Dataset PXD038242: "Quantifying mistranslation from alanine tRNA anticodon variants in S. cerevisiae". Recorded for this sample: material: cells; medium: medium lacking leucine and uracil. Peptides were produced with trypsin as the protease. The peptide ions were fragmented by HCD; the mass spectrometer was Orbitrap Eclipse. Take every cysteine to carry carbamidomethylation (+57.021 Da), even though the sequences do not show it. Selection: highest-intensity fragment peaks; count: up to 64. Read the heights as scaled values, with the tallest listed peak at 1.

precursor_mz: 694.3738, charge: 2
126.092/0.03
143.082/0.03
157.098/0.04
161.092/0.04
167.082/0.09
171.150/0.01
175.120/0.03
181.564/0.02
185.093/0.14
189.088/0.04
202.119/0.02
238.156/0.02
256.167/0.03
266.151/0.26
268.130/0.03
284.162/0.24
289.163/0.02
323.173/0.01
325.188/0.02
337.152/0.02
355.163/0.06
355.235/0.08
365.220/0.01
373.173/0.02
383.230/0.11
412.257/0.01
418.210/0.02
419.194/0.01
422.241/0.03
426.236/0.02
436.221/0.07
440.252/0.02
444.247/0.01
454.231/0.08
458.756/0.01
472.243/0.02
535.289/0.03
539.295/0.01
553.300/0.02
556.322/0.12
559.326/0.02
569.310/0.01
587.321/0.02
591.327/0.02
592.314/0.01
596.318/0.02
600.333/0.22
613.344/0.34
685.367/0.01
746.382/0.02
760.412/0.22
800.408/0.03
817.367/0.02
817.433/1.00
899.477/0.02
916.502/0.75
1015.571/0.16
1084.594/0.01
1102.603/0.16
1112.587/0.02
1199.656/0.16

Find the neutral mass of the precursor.
The expression (m/z − 1.00728) × 2 evaluates to 1386.733 Da.

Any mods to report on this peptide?
Yes, record acetylation on K11.

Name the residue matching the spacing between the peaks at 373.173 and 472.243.
The gap comes to 99.070. The residue that fits is valine (V), residue mass 99.068.

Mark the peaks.
175.120 y1, 289.163 y2, 556.322 y4, 613.344 y5, 760.412 y6, 817.433 y7, 916.502 y8, 458.756 y8 2+, 1015.571 y9, 1102.603 y10, 1199.656 y11, 600.333 y11 2+, 189.088 b2, 373.173 b4, 472.243 b5, 539.295 y4-NH3, 596.318 y5-NH3, 800.408 y7-NH3, 899.477 y8-NH3, 1084.594 y10-H2O, 591.327 y11-H2O 2+, 268.130 b3-H2O, 355.163 b4-H2O, 454.231 b5-H2O, 553.300 b6-H2O, 161.092 a2, 444.247 a5, 685.367 precursor-H2O 2+, 157.098 internal VG, 167.082 internal PS-H2O, 185.093 internal PS, 256.167 internal VVG, 266.151 internal PSV-H2O, 284.162 internal PSV, 325.188 internal GPK(+42.01), 383.230 internal PSVV, 440.252 internal PSVVG, 587.321 internal PSVVGF, 126.092 immonium K(ac)-NH3

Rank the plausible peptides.
  STPSVVGFGPK(+42.01)NR 0.99